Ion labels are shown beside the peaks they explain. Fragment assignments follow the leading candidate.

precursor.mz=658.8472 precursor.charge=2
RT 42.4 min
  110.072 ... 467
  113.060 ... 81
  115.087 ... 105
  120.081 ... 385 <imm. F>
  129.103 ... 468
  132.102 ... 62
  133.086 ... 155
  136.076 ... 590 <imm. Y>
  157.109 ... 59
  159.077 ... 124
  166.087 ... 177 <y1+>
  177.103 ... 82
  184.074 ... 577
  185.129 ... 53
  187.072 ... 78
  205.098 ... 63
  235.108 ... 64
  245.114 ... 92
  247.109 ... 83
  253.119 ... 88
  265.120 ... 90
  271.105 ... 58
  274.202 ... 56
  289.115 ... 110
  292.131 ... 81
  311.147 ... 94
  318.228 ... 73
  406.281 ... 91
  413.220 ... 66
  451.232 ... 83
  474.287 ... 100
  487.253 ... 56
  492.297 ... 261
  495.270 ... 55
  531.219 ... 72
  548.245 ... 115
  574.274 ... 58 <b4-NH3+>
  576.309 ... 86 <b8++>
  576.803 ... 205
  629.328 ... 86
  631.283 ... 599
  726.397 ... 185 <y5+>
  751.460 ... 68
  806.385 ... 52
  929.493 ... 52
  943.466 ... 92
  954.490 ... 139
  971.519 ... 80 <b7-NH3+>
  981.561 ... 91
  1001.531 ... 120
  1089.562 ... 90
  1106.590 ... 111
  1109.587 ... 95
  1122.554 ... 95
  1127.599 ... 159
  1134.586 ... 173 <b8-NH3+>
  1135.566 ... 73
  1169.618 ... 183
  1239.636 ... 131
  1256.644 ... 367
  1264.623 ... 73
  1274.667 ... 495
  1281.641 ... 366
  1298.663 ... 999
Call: RYRDRLQYF (90%)
Mass error: +1.0 ppm
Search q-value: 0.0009
Protein's organism: Homo sapiens
Order taken from the database: R1-D4, R5-Y8

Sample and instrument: Species: Homo sapiens. Protease digestion: not performed. Tandem mass spectra were obtained on orbitrap.